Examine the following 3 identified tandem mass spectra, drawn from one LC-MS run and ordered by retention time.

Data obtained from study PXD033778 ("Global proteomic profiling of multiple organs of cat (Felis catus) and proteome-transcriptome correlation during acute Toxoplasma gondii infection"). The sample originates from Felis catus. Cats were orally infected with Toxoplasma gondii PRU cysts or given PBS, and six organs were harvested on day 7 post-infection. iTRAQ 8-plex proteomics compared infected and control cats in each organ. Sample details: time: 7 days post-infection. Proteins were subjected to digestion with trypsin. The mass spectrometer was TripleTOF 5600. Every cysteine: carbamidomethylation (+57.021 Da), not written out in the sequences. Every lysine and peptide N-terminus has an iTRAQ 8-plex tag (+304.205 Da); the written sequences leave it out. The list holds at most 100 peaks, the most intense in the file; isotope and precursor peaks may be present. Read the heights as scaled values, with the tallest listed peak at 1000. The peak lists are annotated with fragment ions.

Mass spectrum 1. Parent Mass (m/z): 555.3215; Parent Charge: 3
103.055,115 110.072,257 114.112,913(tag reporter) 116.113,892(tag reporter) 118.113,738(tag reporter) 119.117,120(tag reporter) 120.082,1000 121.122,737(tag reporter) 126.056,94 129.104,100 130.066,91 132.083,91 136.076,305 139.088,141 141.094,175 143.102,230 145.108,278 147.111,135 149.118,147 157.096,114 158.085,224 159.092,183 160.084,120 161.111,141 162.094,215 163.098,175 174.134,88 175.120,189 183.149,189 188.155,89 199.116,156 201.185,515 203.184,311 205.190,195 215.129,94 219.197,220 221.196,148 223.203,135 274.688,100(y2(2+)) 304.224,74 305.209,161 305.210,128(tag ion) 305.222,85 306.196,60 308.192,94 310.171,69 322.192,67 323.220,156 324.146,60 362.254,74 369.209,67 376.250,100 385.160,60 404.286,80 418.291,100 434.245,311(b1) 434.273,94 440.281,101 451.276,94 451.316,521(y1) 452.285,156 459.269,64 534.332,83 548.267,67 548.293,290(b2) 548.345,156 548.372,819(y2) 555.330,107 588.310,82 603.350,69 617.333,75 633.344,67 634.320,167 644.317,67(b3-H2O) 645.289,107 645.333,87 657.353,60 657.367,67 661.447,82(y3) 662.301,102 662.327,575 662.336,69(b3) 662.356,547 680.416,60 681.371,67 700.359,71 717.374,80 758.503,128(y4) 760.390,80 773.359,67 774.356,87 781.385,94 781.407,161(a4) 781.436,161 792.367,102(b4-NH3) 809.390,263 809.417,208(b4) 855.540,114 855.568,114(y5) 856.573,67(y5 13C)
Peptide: ENNFPPLPK, near certain

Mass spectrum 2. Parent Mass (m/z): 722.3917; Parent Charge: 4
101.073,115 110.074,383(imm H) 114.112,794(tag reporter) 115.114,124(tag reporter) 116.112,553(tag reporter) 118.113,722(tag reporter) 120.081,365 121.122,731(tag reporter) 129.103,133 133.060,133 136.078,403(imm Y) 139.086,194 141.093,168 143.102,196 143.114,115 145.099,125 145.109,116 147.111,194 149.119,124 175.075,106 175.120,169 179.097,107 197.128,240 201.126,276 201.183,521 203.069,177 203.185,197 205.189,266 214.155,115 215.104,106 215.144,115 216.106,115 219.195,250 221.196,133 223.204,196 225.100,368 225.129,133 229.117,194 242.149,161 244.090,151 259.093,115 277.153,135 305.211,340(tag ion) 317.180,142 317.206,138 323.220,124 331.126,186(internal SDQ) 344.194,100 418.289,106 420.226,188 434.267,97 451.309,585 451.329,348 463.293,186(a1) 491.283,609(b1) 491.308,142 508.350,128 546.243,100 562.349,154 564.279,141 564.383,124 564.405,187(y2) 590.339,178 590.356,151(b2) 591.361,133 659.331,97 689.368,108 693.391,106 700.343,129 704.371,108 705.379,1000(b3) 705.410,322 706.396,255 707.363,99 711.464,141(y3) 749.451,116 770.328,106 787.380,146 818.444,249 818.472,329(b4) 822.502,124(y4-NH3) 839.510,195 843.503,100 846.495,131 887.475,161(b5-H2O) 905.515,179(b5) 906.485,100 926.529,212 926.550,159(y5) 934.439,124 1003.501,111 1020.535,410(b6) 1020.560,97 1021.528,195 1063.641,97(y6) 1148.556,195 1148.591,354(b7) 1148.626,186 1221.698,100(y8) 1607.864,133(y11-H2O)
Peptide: WVDISDQLQLYASHSQFIK, near certain

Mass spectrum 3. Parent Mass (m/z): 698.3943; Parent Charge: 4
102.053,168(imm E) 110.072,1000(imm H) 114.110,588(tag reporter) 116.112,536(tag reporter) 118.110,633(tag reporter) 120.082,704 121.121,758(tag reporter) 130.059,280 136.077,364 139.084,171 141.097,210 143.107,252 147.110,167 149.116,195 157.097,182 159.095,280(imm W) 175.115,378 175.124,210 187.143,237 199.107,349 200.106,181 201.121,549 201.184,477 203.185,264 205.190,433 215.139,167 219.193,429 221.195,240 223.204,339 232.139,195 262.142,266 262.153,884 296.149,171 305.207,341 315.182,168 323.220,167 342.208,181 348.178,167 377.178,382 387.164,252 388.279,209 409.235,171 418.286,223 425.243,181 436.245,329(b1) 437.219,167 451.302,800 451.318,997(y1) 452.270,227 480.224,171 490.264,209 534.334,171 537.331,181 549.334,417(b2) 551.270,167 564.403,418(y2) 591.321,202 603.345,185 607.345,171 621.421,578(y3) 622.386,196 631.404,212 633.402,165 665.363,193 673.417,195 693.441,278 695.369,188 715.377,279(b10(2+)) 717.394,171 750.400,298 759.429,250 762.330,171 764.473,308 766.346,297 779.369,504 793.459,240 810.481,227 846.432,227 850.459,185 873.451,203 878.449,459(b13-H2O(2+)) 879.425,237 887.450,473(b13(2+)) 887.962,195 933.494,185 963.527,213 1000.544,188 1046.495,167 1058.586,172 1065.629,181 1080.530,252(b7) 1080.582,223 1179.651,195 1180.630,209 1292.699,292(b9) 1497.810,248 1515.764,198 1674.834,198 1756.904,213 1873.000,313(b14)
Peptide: MLISSEDVLHSWAVPSLGLK, very likely